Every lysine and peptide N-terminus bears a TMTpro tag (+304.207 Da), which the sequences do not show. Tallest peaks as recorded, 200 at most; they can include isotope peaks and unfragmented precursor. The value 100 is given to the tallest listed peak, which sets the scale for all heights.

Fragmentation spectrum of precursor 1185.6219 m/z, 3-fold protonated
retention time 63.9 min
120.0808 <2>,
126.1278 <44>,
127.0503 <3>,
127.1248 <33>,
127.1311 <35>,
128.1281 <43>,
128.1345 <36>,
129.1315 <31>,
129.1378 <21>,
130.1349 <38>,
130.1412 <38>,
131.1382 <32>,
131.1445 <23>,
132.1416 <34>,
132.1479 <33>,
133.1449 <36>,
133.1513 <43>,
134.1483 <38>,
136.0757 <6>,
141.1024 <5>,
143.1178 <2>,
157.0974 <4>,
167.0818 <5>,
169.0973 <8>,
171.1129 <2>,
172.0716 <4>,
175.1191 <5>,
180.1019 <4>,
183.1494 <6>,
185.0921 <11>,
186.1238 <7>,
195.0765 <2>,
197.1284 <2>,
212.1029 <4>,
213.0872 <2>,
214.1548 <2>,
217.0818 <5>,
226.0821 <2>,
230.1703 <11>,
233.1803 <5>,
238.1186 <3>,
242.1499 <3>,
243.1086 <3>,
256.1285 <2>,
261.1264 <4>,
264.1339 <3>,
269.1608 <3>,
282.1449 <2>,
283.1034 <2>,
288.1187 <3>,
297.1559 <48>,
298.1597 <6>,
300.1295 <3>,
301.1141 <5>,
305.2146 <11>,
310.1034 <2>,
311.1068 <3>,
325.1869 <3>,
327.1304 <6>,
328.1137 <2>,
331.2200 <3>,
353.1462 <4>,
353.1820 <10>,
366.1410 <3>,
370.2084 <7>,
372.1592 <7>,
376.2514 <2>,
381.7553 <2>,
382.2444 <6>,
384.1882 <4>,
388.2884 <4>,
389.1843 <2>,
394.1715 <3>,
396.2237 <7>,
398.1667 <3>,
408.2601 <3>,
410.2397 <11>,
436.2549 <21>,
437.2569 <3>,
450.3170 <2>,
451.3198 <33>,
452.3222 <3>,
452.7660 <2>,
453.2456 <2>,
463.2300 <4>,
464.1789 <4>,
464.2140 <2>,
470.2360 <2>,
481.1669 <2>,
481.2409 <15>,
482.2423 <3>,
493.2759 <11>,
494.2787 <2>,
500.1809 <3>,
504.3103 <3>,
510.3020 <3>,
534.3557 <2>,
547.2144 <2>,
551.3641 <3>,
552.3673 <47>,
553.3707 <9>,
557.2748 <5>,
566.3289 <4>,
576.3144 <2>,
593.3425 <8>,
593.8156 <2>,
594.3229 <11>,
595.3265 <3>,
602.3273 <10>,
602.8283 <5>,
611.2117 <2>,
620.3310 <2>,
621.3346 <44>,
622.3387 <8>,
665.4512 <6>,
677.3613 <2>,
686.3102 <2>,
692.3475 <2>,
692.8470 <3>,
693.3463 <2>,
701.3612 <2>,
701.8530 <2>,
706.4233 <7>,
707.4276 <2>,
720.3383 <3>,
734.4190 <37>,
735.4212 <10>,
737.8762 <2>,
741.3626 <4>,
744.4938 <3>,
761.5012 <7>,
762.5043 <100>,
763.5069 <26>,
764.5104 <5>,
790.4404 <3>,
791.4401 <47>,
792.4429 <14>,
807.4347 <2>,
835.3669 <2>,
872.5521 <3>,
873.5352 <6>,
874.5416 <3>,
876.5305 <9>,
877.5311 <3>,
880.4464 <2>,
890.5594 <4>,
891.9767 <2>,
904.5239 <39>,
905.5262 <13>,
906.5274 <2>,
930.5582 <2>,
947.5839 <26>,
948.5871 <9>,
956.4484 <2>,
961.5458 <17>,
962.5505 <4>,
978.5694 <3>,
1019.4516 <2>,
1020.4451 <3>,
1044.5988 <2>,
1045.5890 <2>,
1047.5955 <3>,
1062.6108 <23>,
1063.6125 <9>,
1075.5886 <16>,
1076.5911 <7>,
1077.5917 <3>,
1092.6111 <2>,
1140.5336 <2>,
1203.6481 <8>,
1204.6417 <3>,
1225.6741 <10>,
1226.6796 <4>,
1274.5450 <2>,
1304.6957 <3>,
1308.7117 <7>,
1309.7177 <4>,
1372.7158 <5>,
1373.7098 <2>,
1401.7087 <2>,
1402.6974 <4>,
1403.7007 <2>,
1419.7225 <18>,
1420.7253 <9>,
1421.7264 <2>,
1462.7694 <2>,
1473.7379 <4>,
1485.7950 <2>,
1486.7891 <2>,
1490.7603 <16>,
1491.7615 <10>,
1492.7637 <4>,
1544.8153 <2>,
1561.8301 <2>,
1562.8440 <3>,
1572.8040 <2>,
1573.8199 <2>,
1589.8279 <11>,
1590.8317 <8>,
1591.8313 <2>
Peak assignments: 126.1278 = reporter ion, 127.1248 = reporter ion, 127.1311 = reporter ion, 128.1281 = reporter ion, 128.1345 = reporter ion, 129.1315 = reporter ion, 129.1378 = reporter ion, 130.1349 = reporter ion, 130.1412 = reporter ion, 131.1382 = reporter ion, 131.1445 = reporter ion, 132.1416 = reporter ion, 132.1479 = reporter ion, 133.1449 = reporter ion, 133.1513 = reporter ion, 134.1483 = reporter ion, 136.0757 = imm Y, 141.1024 = PA-CO internal, 143.1178 = LG-CO internal, 157.0974 = PS-CO internal, 167.0818 = PS-H2O internal, 169.0973 = PA internal, 171.1129 = LG internal, 172.0716 = GN internal, 185.0921 = PS internal, 197.1284 = VP internal, 214.1548 = QL-CO internal, 217.0818 = TD internal, 238.1186 = SPA-H2O internal, 242.1499 = QL internal, 243.1086 = NQ internal, 256.1285 = SPA internal, 261.1264 = IM[Oxidation] internal, 264.1339 = PSP-H2O internal, 282.1449 = PSP internal, 288.1187 = TDA internal, 297.1559 = PAQ internal, 298.1597 = PAQ internal isotope, 300.1295 = GNQ internal, 301.1141 = N[Deamidated]GQ internal, 305.2146 = cleaved tag, 311.1068 = M[Oxidation]Y internal, 353.1820 = PSPA internal, 381.7553 = y(4)++, 384.1882 = SPAQ internal, 389.1843 = QIM[Oxidation] internal, 396.2237 = GQPI internal, 398.1667 = N[Deamidated]GQP internal, 408.2601 = a(1), 410.2397 = PAQI internal, 436.2549 = b(1), 437.2569 = b(1) isotope, 451.3198 = y(1), 452.3222 = y(1) isotope, 464.1789 = YN[Deamidated]GQ internal, 481.2409 = PSPAQ internal, 482.2423 = PSPAQ internal isotope, 493.2759 = b(2), 494.2787 = b(2) isotope, 534.3557 = y(2)-H2O, 552.3673 = y(2), 553.3707 = y(2) isotope, 557.2748 = PAQIM[Oxidation] internal, 593.3425 = a(3), 594.3229 = PSPAQI internal, 595.3265 = PSPAQI internal isotope, 621.3346 = b(3), 622.3387 = b(3) isotope, 665.4512 = y(3), 706.4233 = a(4), 707.4276 = a(4) isotope, 720.3383 = PAQIM[Oxidation]Y internal, 734.4190 = b(4), 735.4212 = b(4) isotope, 744.4938 = y(4)-H2O, 762.5043 = y(4), 763.5069 = y(4) isotope, 764.5104 = y(4) 2nd isotope, 791.4401 = b(5), 792.4429 = b(5) isotope, 807.4347 = y(11)++, 872.5521 = y(5)-H2O, 873.5352 = y(5)-NH3, 874.5416 = y(5)-NH3 isotope, 876.5305 = a(6), 877.5311 = a(6) isotope, 890.5594 = y(5), 904.5239 = b(6), 905.5262 = b(6) isotope, 906.5274 = b(6) 2nd isotope, 930.5582 = y(6)-NH3, 947.5839 = y(6), 948.5871 = y(6) isotope, 961.5458 = b(7), 962.5505 = b(7) isotope, 1044.5988 = y(7)-H2O, 1045.5890 = y(7)-NH3, 1047.5955 = a(8), 1062.6108 = y(7), 1063.6125 = y(7) isotope, 1075.5886 = b(8), 1076.5911 = b(8) isotope, 1077.5917 = b(8) 2nd isotope, 1203.6481 = b(9), 1204.6417 = b(9) isotope, 1225.6741 = y(8), 1226.6796 = y(8) isotope, 1304.6957 = b(10), 1308.7117 = y(9)-CH4SO, 1309.7177 = y(9)-CH4SO isotope, 1372.7158 = y(9), 1373.7098 = y(9) isotope, 1401.7087 = b(11)-H2O, 1402.6974 = b(11)-NH3, 1403.7007 = b(11)-NH3 isotope, 1419.7225 = b(11), 1420.7253 = b(11) isotope, 1421.7264 = b(11) 2nd isotope, 1462.7694 = a(12), 1473.7379 = b(12)-NH3, 1485.7950 = y(10), 1486.7891 = y(10) isotope, 1490.7603 = b(12), 1491.7615 = b(12) isotope, 1492.7637 = b(12) 2nd isotope, 1561.8301 = a(13), 1562.8440 = a(13) isotope, 1572.8040 = b(13)-NH3, 1573.8199 = b(13)-NH3 isotope, 1589.8279 = b(13), 1590.8317 = b(13) isotope, 1591.8313 = b(13) 2nd isotope
Sequence: MGQLGLGNQTDAVPSPAQIM[Oxidation]YN[Deamidated]GQPITK (very strong)
Mods: oxidation on M20 and deamidation on N22
Calculated monoisotopic mass: 3553.8406 Da
Intensity explained: 88%
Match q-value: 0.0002
From protein: Protein RCC2 (RCC2, Q9P258)
Residues: 231-258

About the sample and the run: organism=Homo sapiens. Experimental condition: strain: LNCaP; material: nuclear lysate. Peptides were generated by digestion with trypsin. Run on Orbitrap Exploris 480, fragmented with HCD.